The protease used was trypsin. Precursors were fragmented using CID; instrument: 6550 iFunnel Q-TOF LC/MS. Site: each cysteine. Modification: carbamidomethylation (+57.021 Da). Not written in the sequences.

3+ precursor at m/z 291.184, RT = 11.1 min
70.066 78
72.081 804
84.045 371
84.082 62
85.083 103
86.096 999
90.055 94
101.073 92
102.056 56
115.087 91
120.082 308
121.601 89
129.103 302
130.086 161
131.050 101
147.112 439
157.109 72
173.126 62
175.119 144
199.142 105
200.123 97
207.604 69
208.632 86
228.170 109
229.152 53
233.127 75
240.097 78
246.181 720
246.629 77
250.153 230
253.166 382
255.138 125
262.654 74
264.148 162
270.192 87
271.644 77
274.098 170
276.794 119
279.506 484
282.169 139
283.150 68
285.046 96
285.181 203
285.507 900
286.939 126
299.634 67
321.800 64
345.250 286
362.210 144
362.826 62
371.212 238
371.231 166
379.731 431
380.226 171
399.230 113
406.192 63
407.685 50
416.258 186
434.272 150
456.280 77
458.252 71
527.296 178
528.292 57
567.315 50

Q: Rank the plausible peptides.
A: LREQVVK
Probability: 0.99

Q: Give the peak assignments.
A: y1 at 147.112; y2 at 246.181; y3 at 345.250; y3²⁺ at 173.126; y6²⁺ at 379.731; b2 at 270.192; b3 at 399.230; b3²⁺ at 200.123; b4 at 527.296; b4²⁺ at 264.148; y1-H2O at 129.103; y1-NH3 at 130.086; y2-H2O at 228.170; y2-NH3 at 229.152; y4-NH3 at 456.280; y6-NH3²⁺ at 371.212; b2-NH3 at 253.166; parent-H2O³⁺ at 285.181; parent-NH3³⁺ at 285.507; immonium V at 72.081; immonium E-H2O at 84.045; immonium K-NH3 at 84.082; immonium L/I at 86.096; immonium E at 102.056